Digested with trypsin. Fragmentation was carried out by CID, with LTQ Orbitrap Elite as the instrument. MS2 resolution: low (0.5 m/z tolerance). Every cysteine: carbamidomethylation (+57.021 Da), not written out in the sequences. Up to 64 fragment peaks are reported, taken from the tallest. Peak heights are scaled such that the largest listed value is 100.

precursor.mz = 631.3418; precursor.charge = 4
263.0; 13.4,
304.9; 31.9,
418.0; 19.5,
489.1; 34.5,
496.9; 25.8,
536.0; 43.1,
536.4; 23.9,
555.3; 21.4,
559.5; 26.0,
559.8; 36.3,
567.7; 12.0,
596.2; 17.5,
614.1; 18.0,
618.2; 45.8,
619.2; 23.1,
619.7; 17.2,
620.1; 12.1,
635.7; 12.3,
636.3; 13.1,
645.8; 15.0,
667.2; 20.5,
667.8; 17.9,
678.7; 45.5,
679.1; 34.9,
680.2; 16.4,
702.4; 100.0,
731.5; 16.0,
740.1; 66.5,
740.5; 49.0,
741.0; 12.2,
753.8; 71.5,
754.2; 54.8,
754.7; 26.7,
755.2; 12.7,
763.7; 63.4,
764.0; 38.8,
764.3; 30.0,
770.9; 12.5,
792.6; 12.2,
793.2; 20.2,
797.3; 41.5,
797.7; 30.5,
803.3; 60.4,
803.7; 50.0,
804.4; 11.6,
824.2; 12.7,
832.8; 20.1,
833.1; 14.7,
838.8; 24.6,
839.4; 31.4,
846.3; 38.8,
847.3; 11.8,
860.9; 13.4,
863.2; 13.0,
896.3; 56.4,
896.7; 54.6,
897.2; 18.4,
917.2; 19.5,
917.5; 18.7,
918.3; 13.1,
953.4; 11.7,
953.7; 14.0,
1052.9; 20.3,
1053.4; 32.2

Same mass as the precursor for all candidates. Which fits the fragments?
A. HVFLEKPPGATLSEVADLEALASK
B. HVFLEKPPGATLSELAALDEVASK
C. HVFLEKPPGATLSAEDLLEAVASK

HVFLEKPPGATLSEVADLEALASK, choice A.

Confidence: 0.99
What each peak is: 304.9 (y3), 418.0 (y4), 489.1 (y5), 618.2 (y6), 731.5 (y7), 846.3 (y8), 917.2 (y9), 645.8 (b12++), 753.8 (b14++), 803.3 (b15++), 536.0 (b15+++), 839.4 (b16++), 559.8 (b16+++), 896.3 (b17++), 635.7 (b18+++), 678.7 (b19+++), 1053.4 (b20++), 702.4 (b20+++), 740.1 (b21+++), 763.7 (b22+++), 619.2 (y6 isotope), 847.3 (y8 isotope)